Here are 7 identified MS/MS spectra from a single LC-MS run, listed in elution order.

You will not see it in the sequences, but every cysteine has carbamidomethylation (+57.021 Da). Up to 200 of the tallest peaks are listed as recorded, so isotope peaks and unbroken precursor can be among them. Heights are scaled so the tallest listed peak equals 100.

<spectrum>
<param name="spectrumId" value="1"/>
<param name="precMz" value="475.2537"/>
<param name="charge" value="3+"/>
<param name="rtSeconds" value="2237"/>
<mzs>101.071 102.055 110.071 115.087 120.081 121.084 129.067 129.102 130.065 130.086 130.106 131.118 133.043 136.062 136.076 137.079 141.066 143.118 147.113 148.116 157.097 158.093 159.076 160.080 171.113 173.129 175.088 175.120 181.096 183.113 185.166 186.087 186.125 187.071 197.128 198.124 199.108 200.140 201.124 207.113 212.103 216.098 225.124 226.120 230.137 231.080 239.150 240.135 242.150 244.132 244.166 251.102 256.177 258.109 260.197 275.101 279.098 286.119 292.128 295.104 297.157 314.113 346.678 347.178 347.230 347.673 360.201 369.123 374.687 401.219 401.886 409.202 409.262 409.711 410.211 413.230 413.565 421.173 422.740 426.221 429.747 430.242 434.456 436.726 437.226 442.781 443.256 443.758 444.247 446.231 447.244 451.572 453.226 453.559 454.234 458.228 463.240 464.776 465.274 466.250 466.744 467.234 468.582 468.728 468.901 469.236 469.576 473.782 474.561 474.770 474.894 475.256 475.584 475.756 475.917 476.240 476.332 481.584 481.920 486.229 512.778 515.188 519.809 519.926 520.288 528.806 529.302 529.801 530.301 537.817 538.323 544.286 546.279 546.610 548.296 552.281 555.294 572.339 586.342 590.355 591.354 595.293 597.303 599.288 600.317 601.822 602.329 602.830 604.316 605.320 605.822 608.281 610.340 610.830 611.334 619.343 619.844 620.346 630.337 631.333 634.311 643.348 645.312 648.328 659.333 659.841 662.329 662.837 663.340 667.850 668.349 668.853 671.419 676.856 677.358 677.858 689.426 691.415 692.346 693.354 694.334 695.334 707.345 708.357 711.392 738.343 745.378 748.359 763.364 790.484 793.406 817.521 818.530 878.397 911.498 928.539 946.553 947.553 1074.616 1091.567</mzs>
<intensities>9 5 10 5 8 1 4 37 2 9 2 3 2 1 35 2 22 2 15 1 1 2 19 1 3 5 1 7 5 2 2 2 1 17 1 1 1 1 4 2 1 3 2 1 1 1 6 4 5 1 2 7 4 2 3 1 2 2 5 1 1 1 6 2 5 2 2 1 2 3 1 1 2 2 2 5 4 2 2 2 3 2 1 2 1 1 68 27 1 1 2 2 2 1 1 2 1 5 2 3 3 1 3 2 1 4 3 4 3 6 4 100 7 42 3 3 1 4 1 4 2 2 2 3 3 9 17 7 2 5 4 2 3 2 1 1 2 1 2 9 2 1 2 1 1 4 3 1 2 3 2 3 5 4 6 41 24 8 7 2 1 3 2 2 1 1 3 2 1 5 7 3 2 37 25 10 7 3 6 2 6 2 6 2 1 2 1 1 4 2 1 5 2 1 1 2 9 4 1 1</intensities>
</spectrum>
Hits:
#1 ADYQEKVDKSLK [0.99]
Chemical formula: C62H102N16O22
Matched intensity: 54%
Cleavages seen: 10 of 11
Ions assigned:
immonium Q	101.071
immonium E	102.055
y1-H2O+	129.102
y1-NH3+	130.086
y1-H2O+ 13C	130.106
immonium Y	136.076
immonium Y 13C	137.079
y1+	147.113
y1+ 13C	148.116
a2+	159.076
a2+ 13C	160.080
int(SL-CO)	173.129
int(SL-H2O)	183.113
b2+	187.071
int(SL)	201.124
int(DK)	244.132
int(DY-CO)	251.102
int(QE)	258.109
y2+	260.197
int(DY)	279.098
int(YQ)	292.128
y3+	347.230
y7++	409.262
y10+++	413.230
y10+++ 13C	413.565
int(YQE)	421.173
int(DKSL)	444.247
y11+++	451.572
y8-H2O++	464.776
y8-H2O++ 13C	465.274
p+++	475.256
y9-H2O++	528.806
y9-NH3++	529.302
y9-NH3++ 13C	529.801
y9-NH3++ 13C2	530.301
y9++	537.817
y9++ 13C	538.323
y5-H2O+	572.339
y5+	590.355
y5+ 13C	591.354
y10-H2O++	610.340
y10-NH3++	610.830
y10-NH3++ 13C	611.334
y10++	619.343
y10++ 13C	619.844
y10++ 13C2	620.346
y11-H2O++	667.850
y11-NH3++	668.349
y11-NH3++ 13C	668.853
y6-H2O+	671.419
y11++	676.856
y11++ 13C	677.358
y11++ 13C2	677.858
y6+	689.426
y7+	817.521
y7+ 13C	818.530
y8-H2O+	928.539
y8+	946.553
y8+ 13C	947.553
y9+	1074.616

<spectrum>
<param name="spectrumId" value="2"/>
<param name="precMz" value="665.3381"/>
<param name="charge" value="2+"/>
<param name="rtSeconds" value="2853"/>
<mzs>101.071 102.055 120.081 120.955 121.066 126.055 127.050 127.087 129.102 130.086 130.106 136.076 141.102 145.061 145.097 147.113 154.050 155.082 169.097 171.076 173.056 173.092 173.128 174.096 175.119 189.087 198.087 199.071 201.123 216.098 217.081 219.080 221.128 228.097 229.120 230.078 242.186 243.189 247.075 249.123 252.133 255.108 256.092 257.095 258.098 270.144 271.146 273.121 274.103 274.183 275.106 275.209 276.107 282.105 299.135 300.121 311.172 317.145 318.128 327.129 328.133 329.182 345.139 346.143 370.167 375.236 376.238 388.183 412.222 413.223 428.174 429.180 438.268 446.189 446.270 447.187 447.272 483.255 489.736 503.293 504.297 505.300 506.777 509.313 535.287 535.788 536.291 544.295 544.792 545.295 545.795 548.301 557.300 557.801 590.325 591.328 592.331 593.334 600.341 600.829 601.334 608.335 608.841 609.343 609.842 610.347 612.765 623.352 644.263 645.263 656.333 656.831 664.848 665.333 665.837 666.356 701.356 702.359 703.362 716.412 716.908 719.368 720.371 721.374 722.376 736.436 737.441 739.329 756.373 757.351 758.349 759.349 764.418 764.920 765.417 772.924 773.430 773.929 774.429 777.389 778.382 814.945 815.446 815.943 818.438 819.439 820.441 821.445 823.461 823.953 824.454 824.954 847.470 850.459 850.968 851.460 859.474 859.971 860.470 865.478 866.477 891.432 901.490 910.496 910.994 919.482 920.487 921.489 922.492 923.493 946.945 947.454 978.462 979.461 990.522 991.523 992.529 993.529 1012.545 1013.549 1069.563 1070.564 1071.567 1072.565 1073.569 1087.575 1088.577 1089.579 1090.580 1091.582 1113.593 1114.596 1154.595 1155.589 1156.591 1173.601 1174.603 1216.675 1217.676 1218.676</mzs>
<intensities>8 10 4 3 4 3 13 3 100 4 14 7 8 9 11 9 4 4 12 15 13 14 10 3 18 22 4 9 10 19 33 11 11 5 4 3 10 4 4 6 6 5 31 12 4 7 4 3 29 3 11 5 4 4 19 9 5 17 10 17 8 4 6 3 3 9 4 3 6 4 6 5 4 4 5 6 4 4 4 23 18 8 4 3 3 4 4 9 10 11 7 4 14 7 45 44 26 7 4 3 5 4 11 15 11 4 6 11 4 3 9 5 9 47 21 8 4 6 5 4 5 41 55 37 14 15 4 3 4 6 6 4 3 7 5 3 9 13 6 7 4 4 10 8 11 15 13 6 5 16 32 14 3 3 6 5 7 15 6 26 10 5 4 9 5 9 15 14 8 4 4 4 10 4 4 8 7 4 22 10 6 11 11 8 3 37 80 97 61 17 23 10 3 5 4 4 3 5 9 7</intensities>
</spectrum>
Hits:
#1 SETFEINAYKK [0.99]
Chemical formula: C60H92N14O20
Matched intensity: 22%
Cleavages seen: 9 of 10
Ions assigned:
immonium E	102.055
immonium F	120.081
y1-H2O+	129.102
y1-NH3+	130.086
y1-H2O+ 13C	130.106
immonium Y	136.076
y1+	147.113
a2+	189.087
b2-H2O+	199.071
b2+	217.081
y2+	275.209
b3-H2O+	300.121
b3+	318.128
y3+	438.268
b4-H2O+	447.187
y8++	506.777
y4+	509.313
y9++	557.300
y9++ 13C	557.801
y5+	623.352
p-H2O++	656.333
p-H2O++ 13C	656.831
p++	665.333
p++ 13C	665.837
y6+	736.436
y6+ 13C	737.441
y7-H2O+	847.470
y7+	865.478
y7+ 13C	866.477
y8+	1012.545
y8+ 13C	1013.549
y9+	1113.593
y9+ 13C	1114.596

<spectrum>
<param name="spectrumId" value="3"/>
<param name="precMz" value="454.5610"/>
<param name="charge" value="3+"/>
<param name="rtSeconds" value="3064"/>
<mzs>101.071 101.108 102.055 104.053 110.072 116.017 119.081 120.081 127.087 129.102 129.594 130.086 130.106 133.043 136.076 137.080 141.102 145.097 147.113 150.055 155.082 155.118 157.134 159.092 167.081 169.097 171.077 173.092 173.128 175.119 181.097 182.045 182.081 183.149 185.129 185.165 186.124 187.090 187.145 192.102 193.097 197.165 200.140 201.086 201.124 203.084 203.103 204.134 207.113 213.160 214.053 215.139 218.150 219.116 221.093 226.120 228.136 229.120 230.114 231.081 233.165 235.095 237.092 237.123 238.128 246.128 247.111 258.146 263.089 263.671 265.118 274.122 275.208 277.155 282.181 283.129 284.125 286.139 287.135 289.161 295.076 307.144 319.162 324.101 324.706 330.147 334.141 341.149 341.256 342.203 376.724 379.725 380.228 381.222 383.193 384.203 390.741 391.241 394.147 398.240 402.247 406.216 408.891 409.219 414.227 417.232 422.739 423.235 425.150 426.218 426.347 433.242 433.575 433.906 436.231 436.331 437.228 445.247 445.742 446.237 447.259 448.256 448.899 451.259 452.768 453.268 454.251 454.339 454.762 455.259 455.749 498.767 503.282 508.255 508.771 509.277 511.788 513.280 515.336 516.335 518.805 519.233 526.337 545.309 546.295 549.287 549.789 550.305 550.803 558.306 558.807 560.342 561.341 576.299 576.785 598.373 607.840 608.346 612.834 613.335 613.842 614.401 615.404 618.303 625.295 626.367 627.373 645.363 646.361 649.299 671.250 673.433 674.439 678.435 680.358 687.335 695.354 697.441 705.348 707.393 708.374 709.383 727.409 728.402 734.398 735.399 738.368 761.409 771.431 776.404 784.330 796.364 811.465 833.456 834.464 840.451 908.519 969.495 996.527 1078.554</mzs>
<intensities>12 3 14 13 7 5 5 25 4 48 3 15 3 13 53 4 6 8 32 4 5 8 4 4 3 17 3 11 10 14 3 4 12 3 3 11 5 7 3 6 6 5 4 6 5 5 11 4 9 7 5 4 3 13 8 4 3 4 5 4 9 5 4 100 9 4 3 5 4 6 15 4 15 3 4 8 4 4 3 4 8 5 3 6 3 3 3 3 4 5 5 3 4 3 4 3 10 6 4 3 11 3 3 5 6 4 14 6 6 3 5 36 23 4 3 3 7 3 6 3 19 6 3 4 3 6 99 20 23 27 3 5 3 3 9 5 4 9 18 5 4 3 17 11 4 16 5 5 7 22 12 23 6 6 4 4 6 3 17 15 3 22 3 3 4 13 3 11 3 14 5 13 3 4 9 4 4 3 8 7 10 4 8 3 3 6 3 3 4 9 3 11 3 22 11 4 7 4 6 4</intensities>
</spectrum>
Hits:
#1 TYTYCILGDKK [0.90]
Chemical formula: C61H96N14O19S
Matched intensity: 27%
Cleavages seen: 8 of 10
Ions assigned:
immonium K	101.108
y1-H2O+	129.102
y2-NH3++	129.594
y1-NH3+	130.086
y1-H2O+ 13C	130.106
immonium C(cam)	133.043
immonium Y	136.076
immonium Y 13C	137.080
y1+	147.113
a2+	237.123
a2+ 13C	238.128
b2-H2O+	247.111
b2+	265.118
y2+	275.208
int(LGD)	286.139
y7++	417.232
int(TYC)	425.150
y4+	447.259
y8++	498.767
y9++	549.287
y9++ 13C	549.789
y5+	560.342
y5+ 13C	561.341
b5-H2O+	671.250
y6+	673.433
y6+ 13C	674.439
b6-H2O+	784.330
y7+	833.456
y7+ 13C	834.464
y8+	996.527

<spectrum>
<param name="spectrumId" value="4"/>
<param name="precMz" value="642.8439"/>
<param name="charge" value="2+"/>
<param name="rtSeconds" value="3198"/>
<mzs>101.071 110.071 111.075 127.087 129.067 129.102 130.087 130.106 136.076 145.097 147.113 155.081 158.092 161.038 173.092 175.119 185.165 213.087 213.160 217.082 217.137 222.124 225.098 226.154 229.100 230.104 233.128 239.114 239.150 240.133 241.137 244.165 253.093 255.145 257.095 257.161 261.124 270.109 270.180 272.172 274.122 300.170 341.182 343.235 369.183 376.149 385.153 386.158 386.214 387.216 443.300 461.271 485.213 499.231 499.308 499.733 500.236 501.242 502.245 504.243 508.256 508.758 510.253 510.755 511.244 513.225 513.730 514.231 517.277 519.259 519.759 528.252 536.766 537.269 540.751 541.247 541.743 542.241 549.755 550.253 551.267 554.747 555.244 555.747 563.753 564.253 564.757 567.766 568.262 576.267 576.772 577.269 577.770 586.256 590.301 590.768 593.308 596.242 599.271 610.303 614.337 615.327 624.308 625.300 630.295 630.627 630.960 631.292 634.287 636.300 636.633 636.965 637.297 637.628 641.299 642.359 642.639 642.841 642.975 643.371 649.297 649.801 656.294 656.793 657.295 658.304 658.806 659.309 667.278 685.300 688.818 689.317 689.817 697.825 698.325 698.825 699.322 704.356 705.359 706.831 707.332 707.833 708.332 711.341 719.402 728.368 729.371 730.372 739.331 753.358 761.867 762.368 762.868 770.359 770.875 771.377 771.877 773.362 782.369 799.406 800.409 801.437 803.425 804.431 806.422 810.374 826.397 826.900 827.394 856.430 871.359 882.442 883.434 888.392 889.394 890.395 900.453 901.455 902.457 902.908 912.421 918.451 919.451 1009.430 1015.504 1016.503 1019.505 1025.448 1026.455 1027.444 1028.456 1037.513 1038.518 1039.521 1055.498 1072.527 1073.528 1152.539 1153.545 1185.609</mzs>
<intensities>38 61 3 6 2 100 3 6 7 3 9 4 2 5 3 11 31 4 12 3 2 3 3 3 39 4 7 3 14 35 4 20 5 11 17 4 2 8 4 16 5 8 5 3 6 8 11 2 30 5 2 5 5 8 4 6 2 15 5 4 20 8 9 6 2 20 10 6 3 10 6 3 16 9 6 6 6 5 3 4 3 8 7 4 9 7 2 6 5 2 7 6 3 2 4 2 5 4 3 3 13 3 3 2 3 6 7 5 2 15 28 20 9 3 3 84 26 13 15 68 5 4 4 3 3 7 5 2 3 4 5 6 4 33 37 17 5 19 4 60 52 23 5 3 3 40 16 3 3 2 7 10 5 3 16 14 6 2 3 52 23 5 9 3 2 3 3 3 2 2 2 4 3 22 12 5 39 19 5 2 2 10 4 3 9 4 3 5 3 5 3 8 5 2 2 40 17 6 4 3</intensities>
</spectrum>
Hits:
#1 VLGPDVNESNLK [0.99]
Chemical formula: C55H93N15O20
Matched intensity: 18%
Cleavages seen: 8 of 11
Ions assigned:
y1-H2O+	129.102
y1-NH3+	130.087
y1-H2O+ 13C	130.106
y1+	147.113
a2+	185.165
b2+	213.160
b3+	270.180
y4+	461.271
y9++	508.256
y9++ 13C	508.758
y10-NH3++	528.252
y10++	536.766
y10++ 13C	537.269
y11++	593.308
p++	642.841
y6+	704.356
y6+ 13C	705.359
y7+	803.425
y7+ 13C	804.431
y8+	918.451
y8+ 13C	919.451
y9+	1015.504
y9+ 13C	1016.503
y10-NH3+	1055.498
y10+	1072.527
y10+ 13C	1073.528
y11+	1185.609

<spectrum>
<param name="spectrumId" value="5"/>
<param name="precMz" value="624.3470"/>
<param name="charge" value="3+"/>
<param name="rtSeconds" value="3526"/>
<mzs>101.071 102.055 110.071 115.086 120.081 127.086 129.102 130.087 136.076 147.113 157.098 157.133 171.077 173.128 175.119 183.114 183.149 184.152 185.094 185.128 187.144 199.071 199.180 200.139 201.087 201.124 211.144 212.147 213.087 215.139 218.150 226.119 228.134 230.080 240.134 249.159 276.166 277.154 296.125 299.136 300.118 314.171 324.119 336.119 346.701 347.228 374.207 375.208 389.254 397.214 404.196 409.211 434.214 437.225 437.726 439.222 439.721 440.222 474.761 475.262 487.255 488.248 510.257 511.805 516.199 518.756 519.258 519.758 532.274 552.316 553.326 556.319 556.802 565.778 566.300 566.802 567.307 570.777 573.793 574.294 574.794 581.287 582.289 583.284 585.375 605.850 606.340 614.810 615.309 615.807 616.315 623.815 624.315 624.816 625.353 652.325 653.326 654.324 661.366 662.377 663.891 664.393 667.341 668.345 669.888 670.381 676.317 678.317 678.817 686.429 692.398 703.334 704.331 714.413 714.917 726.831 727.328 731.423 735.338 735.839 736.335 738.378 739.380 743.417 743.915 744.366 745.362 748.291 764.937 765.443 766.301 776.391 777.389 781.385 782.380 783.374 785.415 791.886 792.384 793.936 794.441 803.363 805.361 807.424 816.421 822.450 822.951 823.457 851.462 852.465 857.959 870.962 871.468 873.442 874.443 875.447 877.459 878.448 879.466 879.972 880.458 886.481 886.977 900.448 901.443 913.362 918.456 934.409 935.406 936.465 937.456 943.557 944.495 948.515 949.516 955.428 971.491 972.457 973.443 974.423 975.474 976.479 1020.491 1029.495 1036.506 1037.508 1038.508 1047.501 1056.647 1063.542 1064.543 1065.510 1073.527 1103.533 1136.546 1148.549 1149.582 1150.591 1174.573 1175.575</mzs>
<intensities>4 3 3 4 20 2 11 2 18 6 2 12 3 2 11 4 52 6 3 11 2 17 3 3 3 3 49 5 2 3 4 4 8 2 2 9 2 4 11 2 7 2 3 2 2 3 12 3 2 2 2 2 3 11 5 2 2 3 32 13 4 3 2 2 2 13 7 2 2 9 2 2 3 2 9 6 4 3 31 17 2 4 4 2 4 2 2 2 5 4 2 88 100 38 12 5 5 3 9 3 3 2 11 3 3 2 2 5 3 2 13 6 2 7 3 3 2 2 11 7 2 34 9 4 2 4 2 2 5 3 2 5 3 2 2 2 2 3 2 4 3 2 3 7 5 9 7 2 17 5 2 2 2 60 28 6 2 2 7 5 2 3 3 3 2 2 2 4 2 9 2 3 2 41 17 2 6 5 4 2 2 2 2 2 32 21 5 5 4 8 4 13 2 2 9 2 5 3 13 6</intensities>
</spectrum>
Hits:
#1 LNDTTGNVIEKTPLVTR [0.90]
Chemical formula: C80H139N23O28
Matched intensity: 6%
Cleavages seen: 10 of 16
Ions assigned:
immonium E	102.055
y1+	175.119
a2+	200.139
b2+	228.134
y2+	276.166
y5+	585.375
y12++	663.891
y12++ 13C	664.393
y13++	714.413
y13++ 13C	714.917
y14++	764.937
y14++ 13C	765.443
y15++	822.450
y15++ 13C	822.951
y15++ 13C2	823.457
y16-NH3++	870.962
y16-NH3++ 13C	871.468
y16++	879.466
y16++ 13C	879.972
y8+	943.557
y9+	1056.647
Apparently also in the isolation window: LAEEDPTFTVK [z=2] - y1+ 147.113, b2+ 185.128, b3+ 314.171, y3+ 347.228, y6+ 692.398, y7+ 807.424, y8+ 936.465, y9+ 1065.510, y10+ 1136.546

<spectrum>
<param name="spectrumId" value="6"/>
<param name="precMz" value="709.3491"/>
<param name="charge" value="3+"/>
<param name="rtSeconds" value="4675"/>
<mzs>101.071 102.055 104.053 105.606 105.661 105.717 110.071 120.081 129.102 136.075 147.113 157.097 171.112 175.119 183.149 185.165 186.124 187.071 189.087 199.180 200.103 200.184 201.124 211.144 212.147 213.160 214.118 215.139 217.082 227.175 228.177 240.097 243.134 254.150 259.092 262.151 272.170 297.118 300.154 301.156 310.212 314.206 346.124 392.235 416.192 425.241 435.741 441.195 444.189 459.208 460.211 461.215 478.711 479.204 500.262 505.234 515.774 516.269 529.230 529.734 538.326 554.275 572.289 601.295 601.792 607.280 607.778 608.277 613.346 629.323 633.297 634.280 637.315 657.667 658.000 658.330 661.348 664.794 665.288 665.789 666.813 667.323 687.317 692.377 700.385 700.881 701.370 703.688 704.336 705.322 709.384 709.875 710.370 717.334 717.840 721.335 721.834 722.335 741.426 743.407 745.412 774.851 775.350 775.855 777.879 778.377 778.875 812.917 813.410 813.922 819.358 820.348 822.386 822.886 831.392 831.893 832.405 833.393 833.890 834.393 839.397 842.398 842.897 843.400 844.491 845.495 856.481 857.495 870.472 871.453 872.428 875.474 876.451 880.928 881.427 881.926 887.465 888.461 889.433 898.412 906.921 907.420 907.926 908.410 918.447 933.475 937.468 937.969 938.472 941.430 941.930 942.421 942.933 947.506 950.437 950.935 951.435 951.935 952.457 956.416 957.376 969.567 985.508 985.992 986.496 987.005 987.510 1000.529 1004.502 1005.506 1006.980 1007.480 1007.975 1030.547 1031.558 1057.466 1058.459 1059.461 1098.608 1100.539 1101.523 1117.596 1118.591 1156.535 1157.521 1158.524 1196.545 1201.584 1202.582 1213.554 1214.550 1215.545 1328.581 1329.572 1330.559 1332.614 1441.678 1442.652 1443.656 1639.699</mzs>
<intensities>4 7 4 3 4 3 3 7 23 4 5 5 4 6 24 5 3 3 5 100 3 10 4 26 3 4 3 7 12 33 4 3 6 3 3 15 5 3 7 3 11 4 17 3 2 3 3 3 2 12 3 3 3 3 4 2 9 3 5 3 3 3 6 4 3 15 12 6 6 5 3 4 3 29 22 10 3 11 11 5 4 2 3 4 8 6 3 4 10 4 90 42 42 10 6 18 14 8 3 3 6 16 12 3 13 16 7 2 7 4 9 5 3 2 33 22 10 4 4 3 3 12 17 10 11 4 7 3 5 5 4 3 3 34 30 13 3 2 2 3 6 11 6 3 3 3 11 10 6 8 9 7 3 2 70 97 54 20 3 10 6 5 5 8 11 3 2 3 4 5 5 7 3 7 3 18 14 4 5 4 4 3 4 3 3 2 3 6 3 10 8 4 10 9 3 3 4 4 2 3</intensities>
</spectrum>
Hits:
#1 LISEELLDGVTHDAQENSR [0.99]
Chemical formula: C88H144N26O35
Matched intensity: 43%
Cleavages seen: 17 of 18
Ions assigned:
immonium Q	101.071
immonium E	102.055
immonium H	110.071
y1+	175.119
a2+	199.180
a2+ 13C	200.184
b2+	227.175
b2+ 13C	228.177
y2+	262.151
b3+	314.206
int(SEE)	346.124
b4-H2O+	425.241
int(ISEE)	459.208
int(ISEE) 13C	460.211
y8++	478.711
y4+	505.234
b5+	572.289
y11++	607.280
y11++ 13C	607.778
y11++ 13C2	608.277
y5+	633.297
y12++	664.794
y6+	704.336
y13++	721.335
y13++ 13C	721.834
y13++ 13C2	722.335
y14++	777.879
y14++ 13C	778.377
y14++ 13C2	778.875
y7+	819.358
y15-H2O++	833.393
y15-H2O++ 13C	833.890
y15-H2O++ 13C2	834.393
y15++	842.398
y15++ 13C	842.897
y15++ 13C2	843.400
y16-NH3++	898.412
y16++	906.921
y16++ 13C	907.420
y16++ 13C2	907.926
y17-H2O++	941.430
y17-H2O++ 13C	941.930
y17++	950.437
y17++ 13C	950.935
y17++ 13C2	951.435
y17++ 13C3	951.935
y8+	956.416
y18++	1006.980
y18++ 13C	1007.480
y18++ 13C2	1007.975
y9+	1057.466
y10+	1156.535
y11+	1213.554
y11+ 13C	1214.550
y11+ 13C2	1215.545
y12+	1328.581
Apparently also in the isolation window: GVPLVLDTMTDDEKLNNPR [z=3] - b2+ 157.097, b3+ 254.150, y2+ 272.170, y7+ 870.472, y8+ 985.508, y10+ 1201.584, y11+ 1332.614

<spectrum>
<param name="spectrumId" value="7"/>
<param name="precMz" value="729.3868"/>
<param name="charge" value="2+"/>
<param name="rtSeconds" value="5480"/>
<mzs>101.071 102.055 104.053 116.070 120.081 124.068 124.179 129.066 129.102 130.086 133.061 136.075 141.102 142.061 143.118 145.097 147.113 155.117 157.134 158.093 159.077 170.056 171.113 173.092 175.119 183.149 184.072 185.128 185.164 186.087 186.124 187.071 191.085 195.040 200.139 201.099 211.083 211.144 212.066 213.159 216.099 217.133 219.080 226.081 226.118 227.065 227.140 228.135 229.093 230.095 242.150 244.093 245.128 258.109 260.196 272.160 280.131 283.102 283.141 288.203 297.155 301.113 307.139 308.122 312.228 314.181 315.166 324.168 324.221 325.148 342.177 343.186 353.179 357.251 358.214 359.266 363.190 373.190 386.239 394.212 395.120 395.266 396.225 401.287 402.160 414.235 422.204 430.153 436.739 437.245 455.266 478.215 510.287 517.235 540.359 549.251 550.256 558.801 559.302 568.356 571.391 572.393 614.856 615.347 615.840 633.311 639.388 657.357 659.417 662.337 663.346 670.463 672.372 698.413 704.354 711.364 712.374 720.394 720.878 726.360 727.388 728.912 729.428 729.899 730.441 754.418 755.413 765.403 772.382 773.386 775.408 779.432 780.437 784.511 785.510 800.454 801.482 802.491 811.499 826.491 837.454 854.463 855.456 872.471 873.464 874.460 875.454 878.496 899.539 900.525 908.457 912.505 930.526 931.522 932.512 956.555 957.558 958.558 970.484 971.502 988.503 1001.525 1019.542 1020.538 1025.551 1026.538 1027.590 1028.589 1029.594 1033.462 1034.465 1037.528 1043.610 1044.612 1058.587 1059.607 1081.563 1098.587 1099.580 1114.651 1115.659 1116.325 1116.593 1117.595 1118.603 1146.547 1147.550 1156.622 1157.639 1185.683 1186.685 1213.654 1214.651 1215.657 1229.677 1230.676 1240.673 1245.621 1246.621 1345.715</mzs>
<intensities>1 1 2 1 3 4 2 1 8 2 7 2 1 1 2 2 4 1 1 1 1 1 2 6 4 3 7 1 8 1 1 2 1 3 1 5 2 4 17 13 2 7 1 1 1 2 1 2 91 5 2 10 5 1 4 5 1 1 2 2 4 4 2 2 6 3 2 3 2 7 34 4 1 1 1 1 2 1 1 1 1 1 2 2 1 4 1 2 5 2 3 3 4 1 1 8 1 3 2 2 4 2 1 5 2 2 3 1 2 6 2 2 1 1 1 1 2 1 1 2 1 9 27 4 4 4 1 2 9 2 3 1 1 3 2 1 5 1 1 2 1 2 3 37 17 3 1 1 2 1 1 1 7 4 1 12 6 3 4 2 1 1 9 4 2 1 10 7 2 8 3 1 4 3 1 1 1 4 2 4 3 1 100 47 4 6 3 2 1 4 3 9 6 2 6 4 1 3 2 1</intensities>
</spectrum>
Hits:
#1 NNLPFPLIADTDK [0.99]
Chemical formula: C66H104N16O21
Matched intensity: 52%
Cleavages seen: 9 of 12
Ions assigned:
immonium F	120.081
y1-H2O+	129.102
y1-NH3+	130.086
y1+	147.113
int(IA-CO)	157.134
int(AD-CO)	159.077
int(LP-CO)	183.149
int(IA)	185.128
int(AD)	187.071
int(NL-CO)	200.139
a2+	201.099
b2-H2O+	211.083
int(LP)	211.144
b2-NH3+	212.066
int(PF-CO)	217.133
int(NL)	228.135
b2+	229.093
b2+ 13C	230.095
int(PF)	245.128
a3+	314.181
b3-H2O+	324.168
b3-NH3+	325.148
b3+	342.177
int(LPF)	358.214
y3+	363.190
int(PLIA)	395.266
b4-NH3+	422.204
y8++	436.739
int(LPFP)	455.266
y4+	478.215
y5+	549.251
y5+ 13C	550.256
y10++	558.801
y10++ 13C	559.302
y11++	615.347
int(PFPLIA)	639.388
y6+	662.337
y6+ 13C	663.346
p-NH3++	720.878
y8-H2O+	854.463
y8+	872.471
y9-H2O+	1001.525
y9+	1019.542
y9+ 13C	1020.538
y10-H2O+	1098.587
y10+	1116.593
y10+ 13C	1117.595
y10+ 13C2	1118.603
y11+	1229.677
y11+ 13C	1230.676
Apparently also in the isolation window: TAVAAIEAAGGSVVKL [z=2] - b2+ 173.092, y2+ 260.196, b3+ 272.160, y3+ 359.266, b5+ 414.235, y8+ 730.441, y9+ 801.482, b10+ 855.456, y10+ 930.526, y11+ 1043.610, y12+ 1114.651, y13+ 1185.683

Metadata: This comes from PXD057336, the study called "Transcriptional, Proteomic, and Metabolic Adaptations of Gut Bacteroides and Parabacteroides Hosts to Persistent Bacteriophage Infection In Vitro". The digest was prepared with trypsin. Mass spectrometer Orbitrap Exploris 480, fragmentation HCD.